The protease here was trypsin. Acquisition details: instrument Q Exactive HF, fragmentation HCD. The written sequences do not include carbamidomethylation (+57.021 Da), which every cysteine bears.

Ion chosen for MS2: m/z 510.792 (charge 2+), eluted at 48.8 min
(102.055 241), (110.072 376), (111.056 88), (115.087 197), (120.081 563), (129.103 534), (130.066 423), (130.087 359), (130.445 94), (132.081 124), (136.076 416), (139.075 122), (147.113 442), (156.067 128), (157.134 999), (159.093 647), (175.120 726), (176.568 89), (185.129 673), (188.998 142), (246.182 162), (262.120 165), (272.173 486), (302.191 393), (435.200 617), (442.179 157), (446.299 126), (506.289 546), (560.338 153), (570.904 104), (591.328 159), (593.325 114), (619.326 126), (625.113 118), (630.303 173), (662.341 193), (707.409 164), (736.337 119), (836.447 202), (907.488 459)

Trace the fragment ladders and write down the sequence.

Precursor m/z 510.792 at 2+ works out to 1019.569 Da neutral mass.

Beginning at water plus a proton (19.018), read the y ions from the C-terminus:
y1 147.113: +128.095 = K
y2 246.182: +99.069 = V
y4 446.299: +200.117 = a gap, perhaps L/I + S, or T + V
y5 560.338: +114.039 = N
y6 707.409: +147.071 = F
y7 836.447: +129.038 = E
y8 907.488: +71.041 = A
Beyond the last y ion, up to the whole peptide (MH+): 113.09 = L/I

Putting the steps together: LAEFN[gap 200.117]VK. This is not a full sequence. Leu and Ile weigh the same, so both are written L.

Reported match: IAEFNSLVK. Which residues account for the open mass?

200.117: SL, 200.116 by calculation
Calculated mass 1019.565 Da; observed 1019.569 Da.

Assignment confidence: confident, 99%
Peak assignments: 102.055 -> imm(E), 120.081 -> imm(F), 129.103 -> y1-H2O, 130.087 -> y1-NH3, 147.113 -> y1, 157.134 -> a2, 185.129 -> b2, 246.182 -> y2, 446.299 -> y4, 560.338 -> y5, 707.409 -> y6, 836.447 -> y7, 907.488 -> y8